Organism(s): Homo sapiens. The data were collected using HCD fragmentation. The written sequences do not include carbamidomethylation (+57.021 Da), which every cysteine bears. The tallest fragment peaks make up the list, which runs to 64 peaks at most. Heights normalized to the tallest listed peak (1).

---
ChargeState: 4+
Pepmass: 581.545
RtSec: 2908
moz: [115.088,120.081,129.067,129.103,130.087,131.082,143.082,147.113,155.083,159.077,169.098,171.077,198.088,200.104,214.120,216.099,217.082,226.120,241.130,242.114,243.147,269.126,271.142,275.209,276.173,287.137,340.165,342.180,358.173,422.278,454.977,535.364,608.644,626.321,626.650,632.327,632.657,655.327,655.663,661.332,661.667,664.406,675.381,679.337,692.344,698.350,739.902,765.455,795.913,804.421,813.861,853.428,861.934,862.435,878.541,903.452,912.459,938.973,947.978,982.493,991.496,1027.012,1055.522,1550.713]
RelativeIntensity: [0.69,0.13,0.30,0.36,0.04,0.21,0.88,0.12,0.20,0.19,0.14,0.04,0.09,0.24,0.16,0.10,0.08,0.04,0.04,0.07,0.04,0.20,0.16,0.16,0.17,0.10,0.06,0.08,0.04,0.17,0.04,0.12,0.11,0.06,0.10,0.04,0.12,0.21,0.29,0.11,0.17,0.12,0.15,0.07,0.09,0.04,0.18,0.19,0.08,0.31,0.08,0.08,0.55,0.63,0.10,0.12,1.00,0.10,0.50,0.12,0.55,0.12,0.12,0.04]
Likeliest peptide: AAAGASATDEEARDELTEIFKK
Est. probability: 0.99
Modified residues: none | Molecular formula: C98H159N27O38 | Theoretical neutral mass: 2322.1339 Da | Backbone bonds with an ion: 17 of 21 | Protein: Ubiquitin-associated domain-containing protein 1 (UBAC1, Q9BSL1) | Position in protein: 259-280 | Neutral mass: 2322.151 Da | Residues the ladder does not order: A12-E15
Assigned peaks: [(147.113, "y1"), (275.209, "y2"), (422.278, "y3"), (535.364, "y4"), (664.406, "y5"), (765.455, "y6"), (878.541, "y7"), (675.381, "y11^2"), (739.902, "y12^2"), (804.421, "y13^2"), (861.934, "y14^2"), (912.459, "y15^2"), (608.644, "y15^3"), (947.978, "y16^2"), (632.327, "y16^3"), (991.496, "y17^2"), (661.332, "y17^3"), (1027.012, "y18^2"), (1055.522, "y19^2"), (143.082, "b2"), (214.120, "b3"), (271.142, "b4"), (342.180, "b5"), (129.103, "y1-18"), (130.087, "y1-17"), (795.913, "y13-17^2"), (853.428, "y14-17^2"), (903.452, "y15-18^2"), (938.973, "y16-18^2"), (982.493, "y17-18^2"), (115.088, "a2"), (243.147, "a4"), (129.067, "internal AG"), (131.082, "internal AS-28"), (159.077, "internal AS"), (198.088, "internal GAS-18"), (200.104, "internal AAG"), (216.099, "internal GAS"), (217.082, "internal TD"), (276.173, "internal FK"), (287.137, "internal AGAS"), (120.081, "Imm-F"), (661.667, "y17^3+i"), (862.435, "y14^2+i")]